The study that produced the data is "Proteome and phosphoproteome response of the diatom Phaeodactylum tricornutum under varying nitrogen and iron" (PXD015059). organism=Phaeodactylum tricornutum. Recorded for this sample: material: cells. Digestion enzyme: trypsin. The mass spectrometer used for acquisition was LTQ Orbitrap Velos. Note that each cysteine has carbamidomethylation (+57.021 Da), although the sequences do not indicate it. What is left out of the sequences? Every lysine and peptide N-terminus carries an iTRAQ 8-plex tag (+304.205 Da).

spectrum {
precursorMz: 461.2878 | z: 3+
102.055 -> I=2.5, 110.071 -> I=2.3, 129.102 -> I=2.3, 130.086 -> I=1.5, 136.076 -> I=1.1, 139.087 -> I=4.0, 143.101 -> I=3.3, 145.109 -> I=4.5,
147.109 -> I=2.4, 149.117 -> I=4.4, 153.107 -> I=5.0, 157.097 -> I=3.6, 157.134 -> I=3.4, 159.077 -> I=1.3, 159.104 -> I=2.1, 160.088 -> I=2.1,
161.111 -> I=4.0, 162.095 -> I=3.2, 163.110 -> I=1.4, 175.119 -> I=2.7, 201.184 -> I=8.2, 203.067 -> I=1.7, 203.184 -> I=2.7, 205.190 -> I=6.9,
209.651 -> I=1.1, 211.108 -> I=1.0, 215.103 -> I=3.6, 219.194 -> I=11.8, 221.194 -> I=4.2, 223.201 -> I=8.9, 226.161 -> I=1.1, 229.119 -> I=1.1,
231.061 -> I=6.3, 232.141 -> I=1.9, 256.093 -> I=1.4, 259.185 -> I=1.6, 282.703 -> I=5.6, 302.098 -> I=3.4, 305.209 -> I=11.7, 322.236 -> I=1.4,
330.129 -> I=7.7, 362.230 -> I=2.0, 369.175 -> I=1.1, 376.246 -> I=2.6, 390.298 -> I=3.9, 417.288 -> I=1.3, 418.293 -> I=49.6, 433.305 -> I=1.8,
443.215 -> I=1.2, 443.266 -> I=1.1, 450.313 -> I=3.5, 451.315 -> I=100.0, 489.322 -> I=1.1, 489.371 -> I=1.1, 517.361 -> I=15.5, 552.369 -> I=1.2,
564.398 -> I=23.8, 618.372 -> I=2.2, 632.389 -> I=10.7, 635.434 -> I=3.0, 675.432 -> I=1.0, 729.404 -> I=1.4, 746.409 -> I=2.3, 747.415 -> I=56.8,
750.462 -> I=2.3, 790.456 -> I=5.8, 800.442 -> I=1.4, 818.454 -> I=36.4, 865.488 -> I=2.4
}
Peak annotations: 203.07 internal-DD-28; 215.10 internal-VD; 226.16 y1^2; 231.06 internal-DD; 282.70 y2^2; 302.10 internal-DDA; 305.21 tag ion; 330.13 internal-VDD; 390.30 a1; 418.29 b1; 433.31 y1-18; 451.32 y1; 489.37 a2; 517.36 b2; 564.40 y2; 632.39 b3; 635.43 y3; 729.40 b4-18; 747.42 b4; 750.46 y4; 790.46 a5; 800.44 b5-18; 818.45 b5; 865.49 y5
Suggested sequence: LVDDAIK, weak, 50%; else LVDDALK, weak, 50%
Precursor neutral mass: 1380.842 Da